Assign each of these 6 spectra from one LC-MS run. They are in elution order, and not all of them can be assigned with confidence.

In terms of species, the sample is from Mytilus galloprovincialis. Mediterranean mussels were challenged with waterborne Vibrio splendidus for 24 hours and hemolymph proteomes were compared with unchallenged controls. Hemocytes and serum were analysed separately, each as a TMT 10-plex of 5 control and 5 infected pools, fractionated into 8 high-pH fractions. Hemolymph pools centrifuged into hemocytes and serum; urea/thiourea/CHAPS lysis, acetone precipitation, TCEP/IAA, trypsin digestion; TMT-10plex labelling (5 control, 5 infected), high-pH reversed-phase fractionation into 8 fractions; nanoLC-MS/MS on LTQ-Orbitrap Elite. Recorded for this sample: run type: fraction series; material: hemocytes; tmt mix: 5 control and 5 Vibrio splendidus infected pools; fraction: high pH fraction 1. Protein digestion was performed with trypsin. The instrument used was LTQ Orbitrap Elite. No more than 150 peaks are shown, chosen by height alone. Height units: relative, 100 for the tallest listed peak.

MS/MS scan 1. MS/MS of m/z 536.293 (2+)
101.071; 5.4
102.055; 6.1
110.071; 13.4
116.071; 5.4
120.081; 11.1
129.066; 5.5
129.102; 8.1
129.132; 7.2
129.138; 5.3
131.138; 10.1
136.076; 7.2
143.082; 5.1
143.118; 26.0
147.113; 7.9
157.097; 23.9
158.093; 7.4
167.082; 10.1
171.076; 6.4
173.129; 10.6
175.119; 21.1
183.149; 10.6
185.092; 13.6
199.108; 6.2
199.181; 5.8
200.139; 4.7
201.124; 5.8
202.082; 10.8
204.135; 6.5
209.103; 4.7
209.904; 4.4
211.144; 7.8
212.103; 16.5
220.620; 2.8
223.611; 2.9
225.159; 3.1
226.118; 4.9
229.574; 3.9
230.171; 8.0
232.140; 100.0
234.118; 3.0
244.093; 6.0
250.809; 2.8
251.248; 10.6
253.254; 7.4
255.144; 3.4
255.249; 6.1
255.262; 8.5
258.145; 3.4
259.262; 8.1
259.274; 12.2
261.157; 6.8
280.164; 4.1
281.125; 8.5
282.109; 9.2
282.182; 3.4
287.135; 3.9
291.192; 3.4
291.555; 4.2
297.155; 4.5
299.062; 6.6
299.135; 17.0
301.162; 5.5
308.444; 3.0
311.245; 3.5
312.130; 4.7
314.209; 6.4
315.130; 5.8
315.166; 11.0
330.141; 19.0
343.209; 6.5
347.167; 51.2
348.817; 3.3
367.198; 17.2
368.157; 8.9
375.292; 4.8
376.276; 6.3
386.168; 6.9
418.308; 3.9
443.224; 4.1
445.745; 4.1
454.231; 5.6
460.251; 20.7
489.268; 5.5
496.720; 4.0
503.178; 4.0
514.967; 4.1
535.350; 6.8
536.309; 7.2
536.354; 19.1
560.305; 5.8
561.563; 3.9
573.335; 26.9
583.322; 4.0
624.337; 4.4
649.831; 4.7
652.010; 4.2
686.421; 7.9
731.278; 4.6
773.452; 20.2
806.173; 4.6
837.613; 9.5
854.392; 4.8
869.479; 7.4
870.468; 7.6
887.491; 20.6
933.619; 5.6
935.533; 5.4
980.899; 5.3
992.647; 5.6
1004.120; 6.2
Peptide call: SPNSILIN(deam)GR
Assignment confidence: near certain, 99%
Could also be: none in contention
PTMs: deamidation on N8
Bonds covered: 8 of 9
Fragment ions: 232.140 [y2], 347.167 [y3], 573.335 [y5], 157.097 [a2], 175.119 [y1], 460.251 [y4], 887.491 [y8], 773.452 [y7], 330.141 [y3-NH3], 299.135 [b3], 212.103 [internal PN], 185.092 [b2], 315.166 [internal NSI], 202.082 [internal NS], 173.129 [internal SI-CO], 167.082 [b2-H2O], 282.109 [b3-NH3], 368.157 [b4-H2O], 281.125 [b3-H2O], 686.421 [y6], 870.468 [y8-NH3], 158.093 [y1-NH3], 869.479 [y8-H2O], 386.168 [b4], 314.209 [internal SIL], 201.124 [internal SI], 297.155 [internal NSI-H2O], 443.224 [y4-NH3]

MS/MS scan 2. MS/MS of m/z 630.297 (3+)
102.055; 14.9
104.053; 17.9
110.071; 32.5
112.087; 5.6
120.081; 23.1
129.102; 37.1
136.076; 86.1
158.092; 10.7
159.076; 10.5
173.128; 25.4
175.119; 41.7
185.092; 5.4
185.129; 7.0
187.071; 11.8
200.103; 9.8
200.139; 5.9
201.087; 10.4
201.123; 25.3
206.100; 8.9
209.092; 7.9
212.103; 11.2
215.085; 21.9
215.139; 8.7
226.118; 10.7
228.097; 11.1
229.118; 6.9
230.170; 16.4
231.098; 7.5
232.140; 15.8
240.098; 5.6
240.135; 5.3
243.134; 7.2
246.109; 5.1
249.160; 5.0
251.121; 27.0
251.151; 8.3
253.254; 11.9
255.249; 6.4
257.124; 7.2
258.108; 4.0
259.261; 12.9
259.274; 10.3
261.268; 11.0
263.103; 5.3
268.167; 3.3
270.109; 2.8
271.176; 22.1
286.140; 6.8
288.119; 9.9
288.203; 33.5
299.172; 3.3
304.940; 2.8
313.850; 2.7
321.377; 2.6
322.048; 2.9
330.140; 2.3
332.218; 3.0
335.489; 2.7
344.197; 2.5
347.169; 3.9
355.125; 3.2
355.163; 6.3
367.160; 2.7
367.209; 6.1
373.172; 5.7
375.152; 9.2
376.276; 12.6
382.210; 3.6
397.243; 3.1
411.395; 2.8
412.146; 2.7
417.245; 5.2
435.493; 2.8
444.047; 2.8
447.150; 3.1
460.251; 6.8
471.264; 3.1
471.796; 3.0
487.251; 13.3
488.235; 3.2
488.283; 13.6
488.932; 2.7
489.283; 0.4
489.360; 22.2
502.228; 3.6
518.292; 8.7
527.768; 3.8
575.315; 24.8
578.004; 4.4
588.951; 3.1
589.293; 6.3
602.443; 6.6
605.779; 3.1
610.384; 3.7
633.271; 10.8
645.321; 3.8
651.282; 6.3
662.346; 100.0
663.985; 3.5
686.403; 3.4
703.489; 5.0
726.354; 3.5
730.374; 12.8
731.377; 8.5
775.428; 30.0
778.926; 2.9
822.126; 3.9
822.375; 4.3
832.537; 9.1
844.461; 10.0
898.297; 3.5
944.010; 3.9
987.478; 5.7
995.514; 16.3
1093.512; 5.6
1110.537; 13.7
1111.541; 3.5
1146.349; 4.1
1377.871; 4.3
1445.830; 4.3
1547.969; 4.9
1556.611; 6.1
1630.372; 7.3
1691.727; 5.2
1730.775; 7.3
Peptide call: MFDKEQN(deam)GYISSAELR
Assignment confidence: very likely, 90%
Could also be: none in contention
PTMs: deamidation on N7
Bonds covered: 10 of 15
Fragment ions: 662.346 [y6], 136.076 [imm Y], 175.119 [y1], 288.203 [y2], 775.428 [y7], 251.121 [a2], 173.128 [internal IS-CO], 201.123 [internal IS], 575.315 [y5], 120.081 [imm F], 271.176 [y2-NH3], 104.053 [imm M], 995.514 [y9], 102.055 [imm E], 1110.537 [y10], 488.283 [y4], 228.097 [internal SSA-H2O], 633.271 [b5-H2O], 158.092 [y1-NH3], 159.076 [internal SA], 201.087 [internal AE], 288.119 [internal SAE], 375.152 [internal SSAE], 215.139 [internal EL-CO], 243.134 [internal EL], 651.282 [b5], 355.163 [internal DKE-H2O], 373.172 [internal DKE], 240.098 [internal EQ-H2O], 112.087 [imm R-NH3], 1093.512 [y10-NH3], 263.103 [internal FD], 417.245 [y3], 246.109 [internal SSA], 258.108 [internal EQ], 645.321 [y6-NH3], 1111.541 [y10 iso1], 270.109 [internal SAE-H2O], 489.283 [y4 iso1]

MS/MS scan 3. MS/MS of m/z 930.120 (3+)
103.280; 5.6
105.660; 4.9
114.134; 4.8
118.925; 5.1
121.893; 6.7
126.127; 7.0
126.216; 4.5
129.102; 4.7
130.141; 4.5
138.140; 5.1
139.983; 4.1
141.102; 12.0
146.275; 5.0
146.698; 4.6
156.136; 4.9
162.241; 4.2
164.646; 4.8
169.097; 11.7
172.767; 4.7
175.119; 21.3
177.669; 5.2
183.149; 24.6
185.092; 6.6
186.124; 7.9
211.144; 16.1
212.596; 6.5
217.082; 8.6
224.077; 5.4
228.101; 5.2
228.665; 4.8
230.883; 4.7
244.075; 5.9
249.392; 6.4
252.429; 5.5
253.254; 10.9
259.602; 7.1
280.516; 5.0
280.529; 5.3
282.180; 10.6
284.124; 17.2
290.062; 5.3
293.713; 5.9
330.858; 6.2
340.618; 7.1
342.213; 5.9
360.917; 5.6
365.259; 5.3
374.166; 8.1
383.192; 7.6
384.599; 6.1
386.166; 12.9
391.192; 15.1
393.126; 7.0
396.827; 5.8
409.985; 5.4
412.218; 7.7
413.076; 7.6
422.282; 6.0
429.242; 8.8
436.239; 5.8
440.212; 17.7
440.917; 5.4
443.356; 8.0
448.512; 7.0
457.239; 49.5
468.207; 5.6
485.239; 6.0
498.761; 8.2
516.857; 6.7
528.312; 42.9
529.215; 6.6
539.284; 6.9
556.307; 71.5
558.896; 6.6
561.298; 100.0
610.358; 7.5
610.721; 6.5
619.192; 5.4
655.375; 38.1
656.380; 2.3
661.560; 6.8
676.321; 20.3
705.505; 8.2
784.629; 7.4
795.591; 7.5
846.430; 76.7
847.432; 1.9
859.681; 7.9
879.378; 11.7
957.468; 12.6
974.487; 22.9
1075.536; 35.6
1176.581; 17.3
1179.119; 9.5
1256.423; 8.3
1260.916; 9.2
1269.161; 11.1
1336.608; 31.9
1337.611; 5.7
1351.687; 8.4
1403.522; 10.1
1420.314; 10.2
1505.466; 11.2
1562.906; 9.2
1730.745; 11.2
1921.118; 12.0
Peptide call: (cam)-VDKGVVPLAGTDNEC(cam)TTQGLDGLSER
Assignment confidence: long shot, 35%
Could also be: something else (likely, 65%)
Fragment ions: 561.298 [y5], 846.430 [y8], 556.307 [b5], 457.239 [b4], 528.312 [a5], 655.375 [b6], 1075.536 [y10], 1336.608 [y12], 183.149 [internal PL-CO], 974.487 [y9], 175.119 [y1], 676.321 [y6], 440.212 [b4-NH3], 1176.581 [y11], 211.144 [internal PL], 391.192 [y3], 957.468 [y9-NH3], 282.180 [internal PLA], 429.242 [a4], 217.082 [internal TD], 374.166 [y3-NH3], 186.124 [internal KG], 383.192 [b3-NH3], 539.284 [b5-NH3], 1337.611 [y12 iso1], 129.102 [a1], 656.380 [b6 iso1], 847.432 [y8 iso1]

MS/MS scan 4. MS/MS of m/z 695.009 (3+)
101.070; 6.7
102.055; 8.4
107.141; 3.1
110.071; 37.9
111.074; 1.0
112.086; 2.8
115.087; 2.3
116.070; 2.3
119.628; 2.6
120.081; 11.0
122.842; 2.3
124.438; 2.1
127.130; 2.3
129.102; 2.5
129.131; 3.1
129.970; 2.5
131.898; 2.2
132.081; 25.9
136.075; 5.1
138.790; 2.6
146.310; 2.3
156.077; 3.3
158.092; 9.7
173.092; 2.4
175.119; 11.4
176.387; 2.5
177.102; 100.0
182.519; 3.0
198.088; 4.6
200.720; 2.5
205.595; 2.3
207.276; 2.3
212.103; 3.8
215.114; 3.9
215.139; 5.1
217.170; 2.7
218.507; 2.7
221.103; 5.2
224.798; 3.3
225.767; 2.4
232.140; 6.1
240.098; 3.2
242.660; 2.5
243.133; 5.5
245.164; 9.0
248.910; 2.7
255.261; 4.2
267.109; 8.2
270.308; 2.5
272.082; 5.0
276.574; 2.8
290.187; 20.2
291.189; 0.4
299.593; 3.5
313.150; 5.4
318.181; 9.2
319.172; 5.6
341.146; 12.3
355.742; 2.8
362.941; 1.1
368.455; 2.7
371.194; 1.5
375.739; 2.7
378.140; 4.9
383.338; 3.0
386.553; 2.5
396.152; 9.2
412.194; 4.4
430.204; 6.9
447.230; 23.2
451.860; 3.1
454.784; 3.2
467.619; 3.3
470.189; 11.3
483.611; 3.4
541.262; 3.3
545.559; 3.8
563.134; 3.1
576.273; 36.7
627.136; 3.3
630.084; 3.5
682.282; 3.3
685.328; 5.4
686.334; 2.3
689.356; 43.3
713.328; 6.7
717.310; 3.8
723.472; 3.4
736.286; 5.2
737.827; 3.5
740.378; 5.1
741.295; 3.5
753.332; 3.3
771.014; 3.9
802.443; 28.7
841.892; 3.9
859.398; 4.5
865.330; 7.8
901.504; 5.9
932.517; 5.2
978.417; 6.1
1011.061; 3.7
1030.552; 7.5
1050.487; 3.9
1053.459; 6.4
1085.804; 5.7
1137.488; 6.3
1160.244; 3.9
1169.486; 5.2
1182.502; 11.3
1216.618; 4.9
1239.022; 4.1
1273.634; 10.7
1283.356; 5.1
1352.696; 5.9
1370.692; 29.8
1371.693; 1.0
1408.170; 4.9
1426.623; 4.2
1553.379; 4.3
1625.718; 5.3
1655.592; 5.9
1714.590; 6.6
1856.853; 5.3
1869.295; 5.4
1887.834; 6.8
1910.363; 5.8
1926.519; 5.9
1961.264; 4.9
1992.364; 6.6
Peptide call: (cam)-FLEEHPGGEEVLLEQSGR
Assignment confidence: likely, 70%
Could also be: something else (long shot, 30%)
Fragment ions: 177.102 [a1], 689.356 [y6], 110.071 [imm H], 576.273 [b4], 1370.692 [y13], 802.443 [y7], 447.230 [b3], 290.187 [a2], 341.146 [internal PGGE], 175.119 [y1], 470.189 [internal PGGEE], 1182.502 [b10], 120.081 [imm F], 1273.634 [y12], 158.092 [y1-NH3], 396.152 [internal EEH], 318.181 [b2], 102.055 [imm E], 267.109 [internal EH], 1030.552 [y9], 430.204 [y4-NH3], 713.328 [b5], 101.070 [imm Q], 1053.459 [b9], 232.140 [y2], 901.504 [y8], 1352.696 [y13-H2O], 319.172 [y3], 243.133 [internal LE], 685.328 [a5], 215.139 [internal LE-CO], 1216.618 [y11], 378.140 [internal EEH-H2O], 215.114 [y2-NH3], 212.103 [internal PGG], 112.086 [imm R-NH3], 686.334 [a5 iso1], 371.194 [internal LEQ], 111.074 [imm H iso1], 1371.693 [y13 iso1], 291.189 [a2 iso1]

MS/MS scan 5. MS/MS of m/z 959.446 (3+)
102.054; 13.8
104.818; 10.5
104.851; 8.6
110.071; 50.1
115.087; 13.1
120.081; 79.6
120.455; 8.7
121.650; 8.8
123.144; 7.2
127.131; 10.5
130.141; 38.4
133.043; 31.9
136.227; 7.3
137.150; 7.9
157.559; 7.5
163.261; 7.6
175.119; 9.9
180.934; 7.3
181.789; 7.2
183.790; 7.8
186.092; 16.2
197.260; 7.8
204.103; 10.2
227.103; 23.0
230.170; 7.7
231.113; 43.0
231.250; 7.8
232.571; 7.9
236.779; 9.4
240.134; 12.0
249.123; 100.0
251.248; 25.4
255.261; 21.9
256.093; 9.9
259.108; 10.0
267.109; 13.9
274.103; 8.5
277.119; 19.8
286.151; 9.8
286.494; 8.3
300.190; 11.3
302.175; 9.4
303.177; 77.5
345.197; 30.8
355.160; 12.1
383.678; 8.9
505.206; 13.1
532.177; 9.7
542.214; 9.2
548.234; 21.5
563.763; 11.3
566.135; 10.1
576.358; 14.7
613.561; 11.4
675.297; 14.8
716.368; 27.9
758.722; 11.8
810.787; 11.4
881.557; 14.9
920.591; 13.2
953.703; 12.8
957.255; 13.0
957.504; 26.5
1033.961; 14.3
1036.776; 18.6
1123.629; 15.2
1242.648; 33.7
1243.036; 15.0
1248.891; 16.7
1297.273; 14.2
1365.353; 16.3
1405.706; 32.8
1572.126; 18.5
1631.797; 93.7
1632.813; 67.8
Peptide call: EFAC(cam)N(deam)GTVVEHPEYGEVIQLQGDQR
Assignment confidence: very likely, 85%
Could also be: EFAC(cam)NGTVVEHPEYGEVIQLQGDQR at M+1 (long shot, 5%)
The extra dalton could be deamidation or an isotope peak.
PTMs: carbamidomethylation on C4 and deamidation on N5
Bonds covered: 8 of 24
Fragment ions under the best match: 249.123 [a2], 1631.797 [y14], 120.081 [imm F], 303.177 [y2], 1632.813 [y14 iso1], 110.071 [imm H], 1242.648 [y11], 1405.706 [y12], 133.043 [imm C(cam)], 716.368 [y6], 957.504 [y8], 227.103 [internal PE], 277.119 [b2], 675.297 [internal PEYGEV], 267.109 [internal EH], 102.054 [a1], 300.190 [internal TVV], 259.108 [b2-H2O], 175.119 [y1], 256.093 [internal N(deam)GT-H2O], 286.151 [y2-NH3], 274.103 [internal N(deam)GT]

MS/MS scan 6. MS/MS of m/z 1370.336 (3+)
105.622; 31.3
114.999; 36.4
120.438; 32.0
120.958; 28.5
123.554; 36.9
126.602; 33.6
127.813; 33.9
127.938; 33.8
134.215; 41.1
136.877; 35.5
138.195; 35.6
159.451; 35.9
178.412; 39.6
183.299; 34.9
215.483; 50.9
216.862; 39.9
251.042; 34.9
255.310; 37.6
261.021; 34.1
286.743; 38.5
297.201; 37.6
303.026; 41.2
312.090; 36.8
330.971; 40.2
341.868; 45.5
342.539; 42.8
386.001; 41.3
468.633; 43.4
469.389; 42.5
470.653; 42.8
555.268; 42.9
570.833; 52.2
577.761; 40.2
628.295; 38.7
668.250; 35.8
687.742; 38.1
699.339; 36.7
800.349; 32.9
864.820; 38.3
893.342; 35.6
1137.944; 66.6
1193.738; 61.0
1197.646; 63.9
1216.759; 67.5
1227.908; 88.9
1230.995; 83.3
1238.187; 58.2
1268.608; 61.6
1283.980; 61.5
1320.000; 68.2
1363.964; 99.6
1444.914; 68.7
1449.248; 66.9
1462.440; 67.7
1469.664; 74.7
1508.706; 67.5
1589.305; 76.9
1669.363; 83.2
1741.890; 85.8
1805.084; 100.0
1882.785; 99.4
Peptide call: IVSSTFDWDDPLPEHLLTEWNKWSQNLPDLEDLR
Assignment confidence: toss-up, 50%
Could also be: something else (toss-up, 50%)
Fragment ions: no assignments